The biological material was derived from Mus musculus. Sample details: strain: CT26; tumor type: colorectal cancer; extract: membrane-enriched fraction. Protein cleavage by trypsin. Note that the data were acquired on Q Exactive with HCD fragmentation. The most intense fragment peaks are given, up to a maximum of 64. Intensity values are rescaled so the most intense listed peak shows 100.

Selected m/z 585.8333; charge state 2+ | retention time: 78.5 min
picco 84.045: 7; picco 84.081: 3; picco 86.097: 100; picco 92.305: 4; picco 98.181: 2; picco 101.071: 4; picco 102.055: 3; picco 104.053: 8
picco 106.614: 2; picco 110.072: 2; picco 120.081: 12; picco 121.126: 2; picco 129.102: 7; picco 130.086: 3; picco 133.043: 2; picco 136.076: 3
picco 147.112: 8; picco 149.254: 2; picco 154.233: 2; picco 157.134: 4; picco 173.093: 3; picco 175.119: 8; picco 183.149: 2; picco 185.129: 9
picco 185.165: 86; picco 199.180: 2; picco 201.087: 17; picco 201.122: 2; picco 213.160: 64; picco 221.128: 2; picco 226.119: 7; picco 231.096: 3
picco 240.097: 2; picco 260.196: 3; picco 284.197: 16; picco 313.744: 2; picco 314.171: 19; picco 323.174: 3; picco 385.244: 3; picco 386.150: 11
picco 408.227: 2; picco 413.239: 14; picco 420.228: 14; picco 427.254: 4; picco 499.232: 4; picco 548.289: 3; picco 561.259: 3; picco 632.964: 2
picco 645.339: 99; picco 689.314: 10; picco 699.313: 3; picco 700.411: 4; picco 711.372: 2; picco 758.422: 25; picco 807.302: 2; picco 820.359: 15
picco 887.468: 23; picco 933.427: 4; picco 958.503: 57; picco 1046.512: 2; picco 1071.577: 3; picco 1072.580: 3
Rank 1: VLAELPQC[+57.0215]LK
P(correct): 0.99
Chemical formula: C52H91N13O15S | Precursor error: +3.6 ppm | Cleavages seen: 9 of 9 | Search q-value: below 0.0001 | Order taken from the database: none
Identified fragments: 84.045 (immonium E-H2O), 84.081 (immonium K-NH3), 86.097 (immonium L/I), 101.071 (immonium Q), 102.055 (immonium E), 129.102 (y1-H2O), 130.086 (y1-NH3), 133.043 (immonium C(cam)), 147.112 (y1), 157.134 (internal-LA-CO), 173.093 (internal-AE-CO), 185.129 (internal-LA), 185.165 (a2), 201.087 (internal-AE), 213.160 (b2), 226.119 (internal-PQ), 260.196 (y2), 284.197 (b3), 314.171 (internal-LAE), 323.174 (y5++), 385.244 (a4), 386.150 (internal-PQC[+57.0215]), 413.239 (b4), 420.228 (y3), 427.254 (internal-LAEL), 499.232 (internal-LPQC[+57.0215]), 548.289 (y4), 645.339 (y5), 758.422 (y6), 887.468 (y7), 958.503 (y8), 1071.577 (y9), 1072.580 (y9 isotope)